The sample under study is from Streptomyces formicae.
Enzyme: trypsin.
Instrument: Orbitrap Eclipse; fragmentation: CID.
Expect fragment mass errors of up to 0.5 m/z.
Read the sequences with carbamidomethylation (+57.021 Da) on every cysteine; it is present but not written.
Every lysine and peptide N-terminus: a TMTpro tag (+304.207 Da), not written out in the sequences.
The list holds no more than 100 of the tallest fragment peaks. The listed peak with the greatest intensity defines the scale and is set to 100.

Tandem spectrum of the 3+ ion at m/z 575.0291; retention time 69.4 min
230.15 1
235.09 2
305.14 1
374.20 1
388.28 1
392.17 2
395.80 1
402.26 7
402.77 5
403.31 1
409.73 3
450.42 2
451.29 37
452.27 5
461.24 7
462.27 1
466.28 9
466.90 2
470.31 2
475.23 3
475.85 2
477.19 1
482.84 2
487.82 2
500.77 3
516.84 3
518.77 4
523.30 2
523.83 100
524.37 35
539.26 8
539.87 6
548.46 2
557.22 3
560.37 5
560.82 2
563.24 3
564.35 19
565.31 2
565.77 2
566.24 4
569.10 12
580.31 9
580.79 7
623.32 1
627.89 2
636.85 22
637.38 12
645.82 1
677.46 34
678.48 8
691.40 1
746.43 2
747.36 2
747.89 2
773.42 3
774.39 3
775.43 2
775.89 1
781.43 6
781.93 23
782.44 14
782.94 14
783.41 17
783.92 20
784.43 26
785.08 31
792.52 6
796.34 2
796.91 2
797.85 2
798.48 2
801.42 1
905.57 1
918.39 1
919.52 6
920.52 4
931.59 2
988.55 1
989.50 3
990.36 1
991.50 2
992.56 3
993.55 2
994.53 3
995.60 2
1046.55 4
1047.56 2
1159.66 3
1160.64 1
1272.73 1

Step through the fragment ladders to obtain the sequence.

Since the precursor at m/z 575.0291 has charge 3+, its neutral mass is 1722.065 Da.

y ladder, starting at 19.018 for water plus a proton, read from the C-terminus:
y1 451.29: +432.27 = K(+304.21)
y2 564.35: +113.06 = L/I
y3 677.46: +113.11 = L/I
y4 792.52: +115.06 = D
y5 905.57: +113.05 = L/I
MH+ - last y ion: 817.50 = an unresolved gap

b-ion series, N-terminus onward, starting at 1.007 (a proton):
b1 461.24: +460.23 = R with the terminal +304.21
b? 747.36: +286.12 = an unresolved gap
b? 1046.55: +299.19 = a mass that would fit L/I + W
b? 1159.66: +113.11 = L/I
b? 1272.73: +113.07 = L/I
Step from the final b ion to the whole peptide (MH+ - H2O): 432.33 = K(+304.21)

Between the cleavages of b 747.36 and y 905.57, by the precursor mass: 71.15 = A

These singly charged ions give only part of the sequence: R[286.12 Da]ALDLLK. Any L could be I.

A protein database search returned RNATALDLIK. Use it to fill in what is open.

NAT accounts for the 286.12 gap (calc. 286.128).
Calculated mass 1722.065 Da; observed 1722.065 Da.

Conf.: 99%
Peak annotations:
- 451.29: y1+
- 564.35: y2+
- 677.46: y3+
- 792.52: y4+
- 905.57: y5+
- 539.26: y7++
- 461.24: b1+
- 747.36: b4+
- 409.73: b5++
- 466.28: b6++
- 1046.55: b7+
- 523.83: b7++
- 1159.66: b8+
- 580.31: b8++
- 1272.73: b9+
- 636.85: b9++
- 774.39: y4-H2O+
- 557.22: b2-H2O+
- 569.10: precursor-H2O+++
- 452.27: y1+ 13C
- 462.27: b1+ 13C
- 565.31: y2+ 13C
- 678.48: y3+ 13C
- 1047.56: b7+ 13C
- 1160.64: b8+ 13C